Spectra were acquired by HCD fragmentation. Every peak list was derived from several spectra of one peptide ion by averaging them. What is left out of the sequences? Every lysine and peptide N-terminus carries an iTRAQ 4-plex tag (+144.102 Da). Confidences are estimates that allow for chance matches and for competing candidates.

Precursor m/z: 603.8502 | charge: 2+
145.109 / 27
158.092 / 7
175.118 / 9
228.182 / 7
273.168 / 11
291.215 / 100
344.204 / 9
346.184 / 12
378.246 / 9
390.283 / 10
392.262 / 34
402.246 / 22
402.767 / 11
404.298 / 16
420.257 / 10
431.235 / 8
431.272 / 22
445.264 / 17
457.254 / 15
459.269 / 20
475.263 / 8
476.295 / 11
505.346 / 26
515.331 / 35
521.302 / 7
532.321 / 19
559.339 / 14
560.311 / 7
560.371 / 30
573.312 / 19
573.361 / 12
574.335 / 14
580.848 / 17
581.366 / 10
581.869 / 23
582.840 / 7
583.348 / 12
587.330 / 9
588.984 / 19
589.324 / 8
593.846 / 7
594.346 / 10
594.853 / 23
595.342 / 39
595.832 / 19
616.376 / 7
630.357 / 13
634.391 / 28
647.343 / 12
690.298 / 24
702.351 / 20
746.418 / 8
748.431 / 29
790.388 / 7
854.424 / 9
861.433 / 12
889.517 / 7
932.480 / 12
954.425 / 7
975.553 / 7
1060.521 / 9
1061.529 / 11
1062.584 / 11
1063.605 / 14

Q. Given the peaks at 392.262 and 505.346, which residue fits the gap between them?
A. Measured gap 113.084 versus residue mass 113.084: a match to leucine or isoleucine (L/I).

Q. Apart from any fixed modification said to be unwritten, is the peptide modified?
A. No, nothing to report.

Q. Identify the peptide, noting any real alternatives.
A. {"SNINELTK": "very strong"}

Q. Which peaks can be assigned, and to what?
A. {"291.215": "y1", "392.262": "y2", "505.346": "y3", "634.391": "y4", "748.431": "y5", "975.553": "y7", "346.184": "b2", "459.269": "b3", "573.312": "b4", "702.351": "b5", "616.376": "y4-H2O", "595.342": "precursor-NH3++", "145.109": "tag ion"}

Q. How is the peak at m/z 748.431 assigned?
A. Assignment for m/z 748.431: y5, i.e. the last 5 residues (NELTK), charge 1+.

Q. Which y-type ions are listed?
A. y1, y2, y3, y4, y5 and y7.

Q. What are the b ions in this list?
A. b2, b3, b4 and b5.